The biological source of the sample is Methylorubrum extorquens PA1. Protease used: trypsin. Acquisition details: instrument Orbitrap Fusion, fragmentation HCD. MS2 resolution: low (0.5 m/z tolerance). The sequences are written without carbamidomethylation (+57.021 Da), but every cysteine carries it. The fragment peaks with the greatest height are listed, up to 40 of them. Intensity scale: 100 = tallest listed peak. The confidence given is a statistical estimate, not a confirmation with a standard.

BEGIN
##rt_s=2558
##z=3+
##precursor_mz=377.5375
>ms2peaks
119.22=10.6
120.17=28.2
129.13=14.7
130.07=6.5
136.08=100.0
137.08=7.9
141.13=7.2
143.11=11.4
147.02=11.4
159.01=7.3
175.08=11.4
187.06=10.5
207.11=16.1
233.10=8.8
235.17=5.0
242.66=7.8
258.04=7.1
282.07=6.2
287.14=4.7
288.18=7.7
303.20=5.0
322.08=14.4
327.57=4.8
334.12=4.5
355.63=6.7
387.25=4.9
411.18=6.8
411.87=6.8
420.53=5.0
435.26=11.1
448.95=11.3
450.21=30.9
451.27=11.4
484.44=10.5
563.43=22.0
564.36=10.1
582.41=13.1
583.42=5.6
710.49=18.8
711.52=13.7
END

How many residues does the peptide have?
It has 9 residues.

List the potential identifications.
YAGEFIFRK, probability 99%

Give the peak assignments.
136.08 imm Y, 450.21 y3, 120.17 imm F, 563.43 y4, 710.49 y5, 207.11 a2, 129.13 y1-18, 147.02 y1, 451.27 y3+i, 448.95 y7(2+), 484.44 y8(2+), 564.36 y4+i, 355.63 y5(2+), 235.17 b2, 420.53 y6(2+), 303.20 y2

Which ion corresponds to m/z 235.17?
Peak m/z 235.17 -> b2: the first 2 residues (YA), charge 1+.

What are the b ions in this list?
b2.

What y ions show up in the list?
y1, y2, y3, y4, y5, y6, y7 and y8.

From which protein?
Large ribosomal subunit protein uL6 (rplF, A9W4S5), residues 164 to 172.